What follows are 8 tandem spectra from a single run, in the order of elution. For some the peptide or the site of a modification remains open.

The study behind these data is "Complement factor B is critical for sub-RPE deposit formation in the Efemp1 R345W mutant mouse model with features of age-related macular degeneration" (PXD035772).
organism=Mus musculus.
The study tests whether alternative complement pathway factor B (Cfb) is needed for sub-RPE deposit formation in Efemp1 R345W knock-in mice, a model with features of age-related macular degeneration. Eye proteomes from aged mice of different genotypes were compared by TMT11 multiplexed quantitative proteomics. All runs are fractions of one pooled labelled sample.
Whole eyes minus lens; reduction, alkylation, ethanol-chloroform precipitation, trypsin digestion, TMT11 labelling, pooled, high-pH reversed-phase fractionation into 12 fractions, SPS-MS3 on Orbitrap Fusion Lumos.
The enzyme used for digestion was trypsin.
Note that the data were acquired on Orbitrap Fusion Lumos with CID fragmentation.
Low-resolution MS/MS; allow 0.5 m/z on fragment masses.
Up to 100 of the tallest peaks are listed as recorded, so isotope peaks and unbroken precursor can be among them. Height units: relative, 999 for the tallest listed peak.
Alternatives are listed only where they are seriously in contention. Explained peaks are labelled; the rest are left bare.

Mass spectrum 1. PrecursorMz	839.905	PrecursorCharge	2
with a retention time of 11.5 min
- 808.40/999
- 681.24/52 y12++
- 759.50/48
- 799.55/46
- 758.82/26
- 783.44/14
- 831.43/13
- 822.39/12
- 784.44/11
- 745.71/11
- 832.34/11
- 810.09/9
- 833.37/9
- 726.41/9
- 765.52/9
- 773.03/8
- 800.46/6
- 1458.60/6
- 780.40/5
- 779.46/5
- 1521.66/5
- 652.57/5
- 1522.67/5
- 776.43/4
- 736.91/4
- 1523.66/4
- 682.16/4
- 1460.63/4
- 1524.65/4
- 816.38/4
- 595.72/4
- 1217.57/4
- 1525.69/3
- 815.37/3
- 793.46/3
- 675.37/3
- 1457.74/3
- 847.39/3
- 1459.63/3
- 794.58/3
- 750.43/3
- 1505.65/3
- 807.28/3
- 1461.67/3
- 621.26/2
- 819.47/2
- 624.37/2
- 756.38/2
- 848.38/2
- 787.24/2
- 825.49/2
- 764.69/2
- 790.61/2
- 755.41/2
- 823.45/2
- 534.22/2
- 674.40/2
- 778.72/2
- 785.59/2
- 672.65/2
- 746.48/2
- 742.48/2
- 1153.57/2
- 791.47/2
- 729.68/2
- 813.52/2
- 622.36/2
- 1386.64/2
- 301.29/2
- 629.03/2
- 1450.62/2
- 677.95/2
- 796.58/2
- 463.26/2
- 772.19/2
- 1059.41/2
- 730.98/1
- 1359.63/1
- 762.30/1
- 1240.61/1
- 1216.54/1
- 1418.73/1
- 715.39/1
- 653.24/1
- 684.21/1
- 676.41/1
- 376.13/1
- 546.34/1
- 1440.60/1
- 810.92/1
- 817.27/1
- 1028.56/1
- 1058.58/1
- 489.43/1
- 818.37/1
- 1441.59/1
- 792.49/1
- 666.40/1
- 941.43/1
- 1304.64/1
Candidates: {"[+42.0106]-M[+15.9949]EGGGK[+229.1629]PNSASNSR": 0.60}

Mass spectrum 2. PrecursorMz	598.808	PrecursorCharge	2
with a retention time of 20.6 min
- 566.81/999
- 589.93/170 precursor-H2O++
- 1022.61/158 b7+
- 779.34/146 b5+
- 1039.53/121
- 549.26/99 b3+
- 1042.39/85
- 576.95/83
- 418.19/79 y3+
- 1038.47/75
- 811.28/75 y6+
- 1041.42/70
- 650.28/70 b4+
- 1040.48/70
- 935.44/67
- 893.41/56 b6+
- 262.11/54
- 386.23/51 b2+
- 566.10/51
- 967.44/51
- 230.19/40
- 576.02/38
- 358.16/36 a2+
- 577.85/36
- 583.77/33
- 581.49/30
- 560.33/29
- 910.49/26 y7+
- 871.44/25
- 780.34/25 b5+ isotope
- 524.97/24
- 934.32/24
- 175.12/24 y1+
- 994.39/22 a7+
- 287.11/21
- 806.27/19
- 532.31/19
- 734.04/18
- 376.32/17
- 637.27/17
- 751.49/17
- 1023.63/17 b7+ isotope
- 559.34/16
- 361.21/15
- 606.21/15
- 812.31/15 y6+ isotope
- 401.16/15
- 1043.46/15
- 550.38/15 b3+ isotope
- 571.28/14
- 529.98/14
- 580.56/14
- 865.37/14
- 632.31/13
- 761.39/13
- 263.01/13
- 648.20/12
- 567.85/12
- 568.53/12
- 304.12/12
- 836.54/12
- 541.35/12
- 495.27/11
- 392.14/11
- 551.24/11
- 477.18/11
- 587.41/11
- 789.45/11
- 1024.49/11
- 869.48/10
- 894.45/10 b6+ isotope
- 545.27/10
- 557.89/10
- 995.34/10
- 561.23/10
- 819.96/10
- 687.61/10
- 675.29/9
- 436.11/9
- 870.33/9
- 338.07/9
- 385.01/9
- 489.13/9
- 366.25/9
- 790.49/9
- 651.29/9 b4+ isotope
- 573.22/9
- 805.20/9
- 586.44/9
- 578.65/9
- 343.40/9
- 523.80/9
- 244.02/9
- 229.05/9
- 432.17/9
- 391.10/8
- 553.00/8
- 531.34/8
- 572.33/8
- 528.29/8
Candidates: {"[+229.1629]-GVYTENER": 0.99}
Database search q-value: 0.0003

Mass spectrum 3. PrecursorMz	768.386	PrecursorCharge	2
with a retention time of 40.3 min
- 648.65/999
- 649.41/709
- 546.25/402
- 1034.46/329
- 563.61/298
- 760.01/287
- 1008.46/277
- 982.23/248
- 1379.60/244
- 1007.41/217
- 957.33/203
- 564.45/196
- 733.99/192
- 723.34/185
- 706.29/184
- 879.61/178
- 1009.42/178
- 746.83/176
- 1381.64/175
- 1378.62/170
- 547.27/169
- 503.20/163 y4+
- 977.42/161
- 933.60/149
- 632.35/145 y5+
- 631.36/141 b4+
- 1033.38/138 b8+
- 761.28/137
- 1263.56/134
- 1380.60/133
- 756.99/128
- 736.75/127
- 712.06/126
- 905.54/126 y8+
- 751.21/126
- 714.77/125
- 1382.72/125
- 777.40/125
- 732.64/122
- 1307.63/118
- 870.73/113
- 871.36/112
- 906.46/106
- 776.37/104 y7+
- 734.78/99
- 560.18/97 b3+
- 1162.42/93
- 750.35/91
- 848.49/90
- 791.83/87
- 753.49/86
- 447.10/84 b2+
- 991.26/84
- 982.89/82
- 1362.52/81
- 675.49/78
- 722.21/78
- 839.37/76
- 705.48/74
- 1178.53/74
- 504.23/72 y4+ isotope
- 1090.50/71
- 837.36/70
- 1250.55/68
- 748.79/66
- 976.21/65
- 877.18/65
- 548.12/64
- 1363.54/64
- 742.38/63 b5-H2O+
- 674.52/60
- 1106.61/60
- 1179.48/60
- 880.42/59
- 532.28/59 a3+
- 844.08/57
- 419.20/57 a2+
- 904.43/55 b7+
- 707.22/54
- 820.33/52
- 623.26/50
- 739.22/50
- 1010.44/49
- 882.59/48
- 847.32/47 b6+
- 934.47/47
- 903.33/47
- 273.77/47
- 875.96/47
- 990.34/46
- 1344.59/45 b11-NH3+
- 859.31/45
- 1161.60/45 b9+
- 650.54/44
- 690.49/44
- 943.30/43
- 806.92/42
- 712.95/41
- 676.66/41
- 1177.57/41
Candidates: {"[+229.1629]-GC[+57.0215]LAESGEQTVR": 0.90}
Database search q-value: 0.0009

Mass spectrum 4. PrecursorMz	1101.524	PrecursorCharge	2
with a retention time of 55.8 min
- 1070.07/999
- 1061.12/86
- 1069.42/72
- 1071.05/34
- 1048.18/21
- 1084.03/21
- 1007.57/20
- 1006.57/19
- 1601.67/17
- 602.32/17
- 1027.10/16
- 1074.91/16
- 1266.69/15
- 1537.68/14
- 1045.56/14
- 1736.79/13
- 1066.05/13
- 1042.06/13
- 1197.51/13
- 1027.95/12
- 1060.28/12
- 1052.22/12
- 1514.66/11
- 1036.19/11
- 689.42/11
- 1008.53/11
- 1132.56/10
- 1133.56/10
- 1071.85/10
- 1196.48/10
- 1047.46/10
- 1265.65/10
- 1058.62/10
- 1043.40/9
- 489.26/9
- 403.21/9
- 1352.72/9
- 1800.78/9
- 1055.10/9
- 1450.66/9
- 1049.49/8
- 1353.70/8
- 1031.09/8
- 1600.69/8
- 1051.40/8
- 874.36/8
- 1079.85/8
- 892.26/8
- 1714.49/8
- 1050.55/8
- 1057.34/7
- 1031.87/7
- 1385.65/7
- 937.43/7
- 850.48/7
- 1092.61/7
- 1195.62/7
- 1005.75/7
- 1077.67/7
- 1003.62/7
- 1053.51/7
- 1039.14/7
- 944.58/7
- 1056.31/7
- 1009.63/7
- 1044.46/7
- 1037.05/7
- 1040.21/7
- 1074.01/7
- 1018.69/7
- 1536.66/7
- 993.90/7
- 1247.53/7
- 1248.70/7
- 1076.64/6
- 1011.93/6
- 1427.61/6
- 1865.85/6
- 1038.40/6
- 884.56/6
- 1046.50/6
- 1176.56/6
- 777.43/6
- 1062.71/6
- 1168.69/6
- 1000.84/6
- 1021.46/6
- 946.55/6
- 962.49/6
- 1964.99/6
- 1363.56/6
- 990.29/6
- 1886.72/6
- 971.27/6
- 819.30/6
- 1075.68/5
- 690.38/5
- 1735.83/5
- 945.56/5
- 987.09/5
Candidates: {"[+229.1629]-SATLSSTESTASGM[+15.9949]QDEVR": 0.60}

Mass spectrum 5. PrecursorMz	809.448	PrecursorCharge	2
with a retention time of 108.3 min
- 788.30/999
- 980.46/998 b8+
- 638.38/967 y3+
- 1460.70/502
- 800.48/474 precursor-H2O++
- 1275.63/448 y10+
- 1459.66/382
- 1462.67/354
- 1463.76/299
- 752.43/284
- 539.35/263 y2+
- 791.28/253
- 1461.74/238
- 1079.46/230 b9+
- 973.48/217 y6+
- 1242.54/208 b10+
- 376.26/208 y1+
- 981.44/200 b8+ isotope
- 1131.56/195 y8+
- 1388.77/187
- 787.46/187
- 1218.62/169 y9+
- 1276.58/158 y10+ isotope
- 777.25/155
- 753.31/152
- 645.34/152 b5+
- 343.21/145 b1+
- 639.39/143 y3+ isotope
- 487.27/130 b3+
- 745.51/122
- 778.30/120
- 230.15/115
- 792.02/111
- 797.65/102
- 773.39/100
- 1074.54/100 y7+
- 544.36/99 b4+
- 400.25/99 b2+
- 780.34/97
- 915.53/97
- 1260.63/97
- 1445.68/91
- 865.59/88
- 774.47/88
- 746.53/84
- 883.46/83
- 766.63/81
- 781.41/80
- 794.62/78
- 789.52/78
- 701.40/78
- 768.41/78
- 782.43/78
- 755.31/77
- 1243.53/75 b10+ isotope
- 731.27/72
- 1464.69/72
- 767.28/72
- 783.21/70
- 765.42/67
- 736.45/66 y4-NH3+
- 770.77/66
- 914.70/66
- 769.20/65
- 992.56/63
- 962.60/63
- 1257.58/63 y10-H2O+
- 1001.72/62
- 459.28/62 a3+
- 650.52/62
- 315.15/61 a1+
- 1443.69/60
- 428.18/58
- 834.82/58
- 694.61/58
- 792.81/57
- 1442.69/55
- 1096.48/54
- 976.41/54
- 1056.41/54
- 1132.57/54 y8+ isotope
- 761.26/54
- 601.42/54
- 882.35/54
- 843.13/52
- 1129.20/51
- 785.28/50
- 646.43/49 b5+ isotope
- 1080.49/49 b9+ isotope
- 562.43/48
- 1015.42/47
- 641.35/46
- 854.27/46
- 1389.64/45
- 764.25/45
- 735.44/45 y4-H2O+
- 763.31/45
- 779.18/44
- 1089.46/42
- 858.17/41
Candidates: {"[+229.1629]-IGSGTYGDVYK[+229.1629]": 0.99}
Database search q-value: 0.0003

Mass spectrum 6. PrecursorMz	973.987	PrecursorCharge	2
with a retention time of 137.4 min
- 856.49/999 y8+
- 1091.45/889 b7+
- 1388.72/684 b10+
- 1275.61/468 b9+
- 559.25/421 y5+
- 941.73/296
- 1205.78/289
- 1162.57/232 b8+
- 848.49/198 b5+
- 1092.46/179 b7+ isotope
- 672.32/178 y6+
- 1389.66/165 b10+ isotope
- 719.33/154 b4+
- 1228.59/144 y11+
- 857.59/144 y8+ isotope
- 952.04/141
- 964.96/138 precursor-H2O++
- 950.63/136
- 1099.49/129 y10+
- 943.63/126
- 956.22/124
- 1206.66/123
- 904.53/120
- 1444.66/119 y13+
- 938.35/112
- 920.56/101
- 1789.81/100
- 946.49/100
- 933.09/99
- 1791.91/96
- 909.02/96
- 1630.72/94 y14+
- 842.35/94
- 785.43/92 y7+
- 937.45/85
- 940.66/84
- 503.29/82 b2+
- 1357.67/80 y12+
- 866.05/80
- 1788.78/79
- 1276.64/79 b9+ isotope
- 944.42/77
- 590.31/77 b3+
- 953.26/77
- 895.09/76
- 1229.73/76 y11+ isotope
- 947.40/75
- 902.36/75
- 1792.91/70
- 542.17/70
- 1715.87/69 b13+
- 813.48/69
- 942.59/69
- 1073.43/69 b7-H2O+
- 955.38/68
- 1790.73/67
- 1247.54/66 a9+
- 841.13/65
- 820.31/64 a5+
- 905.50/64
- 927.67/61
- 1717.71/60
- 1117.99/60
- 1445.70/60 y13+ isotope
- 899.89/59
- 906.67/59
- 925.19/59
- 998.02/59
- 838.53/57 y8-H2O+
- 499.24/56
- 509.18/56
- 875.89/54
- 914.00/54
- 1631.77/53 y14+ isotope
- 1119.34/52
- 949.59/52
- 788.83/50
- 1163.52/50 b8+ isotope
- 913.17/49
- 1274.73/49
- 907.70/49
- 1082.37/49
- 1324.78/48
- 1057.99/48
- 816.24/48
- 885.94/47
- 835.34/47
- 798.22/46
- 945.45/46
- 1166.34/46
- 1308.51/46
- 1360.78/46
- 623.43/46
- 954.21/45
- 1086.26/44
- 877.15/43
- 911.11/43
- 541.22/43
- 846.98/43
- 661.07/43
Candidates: {"[+229.1629]-SWSEEQDALLPTEGR": 0.99}
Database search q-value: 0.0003

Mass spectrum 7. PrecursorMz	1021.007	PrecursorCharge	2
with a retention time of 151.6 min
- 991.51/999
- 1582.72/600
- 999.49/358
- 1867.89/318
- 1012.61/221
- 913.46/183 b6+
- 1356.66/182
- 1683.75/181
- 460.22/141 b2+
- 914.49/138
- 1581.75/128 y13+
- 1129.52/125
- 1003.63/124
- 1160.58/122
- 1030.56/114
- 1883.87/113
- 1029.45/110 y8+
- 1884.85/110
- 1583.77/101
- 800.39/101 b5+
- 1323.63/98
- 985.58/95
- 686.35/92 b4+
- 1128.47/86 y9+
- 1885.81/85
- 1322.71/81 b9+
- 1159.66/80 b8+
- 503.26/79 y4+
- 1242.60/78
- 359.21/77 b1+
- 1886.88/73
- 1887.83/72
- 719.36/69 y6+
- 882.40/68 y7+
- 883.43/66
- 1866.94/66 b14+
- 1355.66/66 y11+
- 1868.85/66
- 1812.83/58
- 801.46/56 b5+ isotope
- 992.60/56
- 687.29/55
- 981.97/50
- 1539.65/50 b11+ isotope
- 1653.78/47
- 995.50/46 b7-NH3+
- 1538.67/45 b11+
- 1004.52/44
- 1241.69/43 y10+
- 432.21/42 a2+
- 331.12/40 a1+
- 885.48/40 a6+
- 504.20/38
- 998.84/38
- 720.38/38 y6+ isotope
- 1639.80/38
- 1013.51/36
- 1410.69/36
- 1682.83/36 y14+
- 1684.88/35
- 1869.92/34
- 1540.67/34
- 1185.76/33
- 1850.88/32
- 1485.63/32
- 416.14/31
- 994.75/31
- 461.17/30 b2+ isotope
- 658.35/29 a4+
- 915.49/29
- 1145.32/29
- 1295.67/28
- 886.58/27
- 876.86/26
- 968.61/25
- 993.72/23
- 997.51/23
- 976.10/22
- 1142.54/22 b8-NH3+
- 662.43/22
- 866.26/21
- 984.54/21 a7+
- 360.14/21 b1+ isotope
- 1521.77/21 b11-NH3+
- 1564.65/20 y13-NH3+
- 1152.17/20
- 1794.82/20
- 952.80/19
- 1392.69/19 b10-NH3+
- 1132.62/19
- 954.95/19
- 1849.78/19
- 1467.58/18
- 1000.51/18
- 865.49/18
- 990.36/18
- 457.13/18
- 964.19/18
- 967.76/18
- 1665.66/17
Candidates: {"[+229.1629]-ETPENLVFYSENVDR": 0.99}
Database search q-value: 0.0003

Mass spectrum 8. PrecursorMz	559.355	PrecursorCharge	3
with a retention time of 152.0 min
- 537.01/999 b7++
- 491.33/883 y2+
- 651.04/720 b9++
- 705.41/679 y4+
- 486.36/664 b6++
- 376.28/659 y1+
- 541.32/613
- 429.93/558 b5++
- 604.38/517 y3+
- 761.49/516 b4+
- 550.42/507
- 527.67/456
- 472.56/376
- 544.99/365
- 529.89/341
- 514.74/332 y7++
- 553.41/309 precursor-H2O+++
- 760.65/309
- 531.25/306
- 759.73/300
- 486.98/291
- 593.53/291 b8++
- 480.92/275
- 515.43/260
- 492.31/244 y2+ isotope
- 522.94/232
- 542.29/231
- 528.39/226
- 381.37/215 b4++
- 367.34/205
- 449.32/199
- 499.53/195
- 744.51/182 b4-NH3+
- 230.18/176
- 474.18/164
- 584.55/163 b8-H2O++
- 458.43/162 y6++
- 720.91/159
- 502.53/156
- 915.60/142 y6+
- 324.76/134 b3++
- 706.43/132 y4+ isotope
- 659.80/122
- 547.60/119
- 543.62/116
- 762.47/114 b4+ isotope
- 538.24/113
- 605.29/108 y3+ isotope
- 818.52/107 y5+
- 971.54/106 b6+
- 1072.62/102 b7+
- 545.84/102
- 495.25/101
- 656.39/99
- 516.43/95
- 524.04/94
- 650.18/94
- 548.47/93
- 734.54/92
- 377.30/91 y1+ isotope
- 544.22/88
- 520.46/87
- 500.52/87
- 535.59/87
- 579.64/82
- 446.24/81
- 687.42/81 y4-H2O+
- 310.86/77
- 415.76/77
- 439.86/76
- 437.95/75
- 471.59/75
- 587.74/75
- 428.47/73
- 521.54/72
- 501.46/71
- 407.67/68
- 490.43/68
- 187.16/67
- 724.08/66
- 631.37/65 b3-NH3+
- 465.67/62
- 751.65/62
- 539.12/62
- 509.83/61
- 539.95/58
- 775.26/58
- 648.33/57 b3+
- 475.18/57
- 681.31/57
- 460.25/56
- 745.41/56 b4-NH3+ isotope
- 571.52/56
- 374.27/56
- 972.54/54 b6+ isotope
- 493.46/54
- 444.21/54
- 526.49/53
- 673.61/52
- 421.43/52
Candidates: {"[+229.1629]-RYVLPLTIDK[+229.1629]": 0.99}
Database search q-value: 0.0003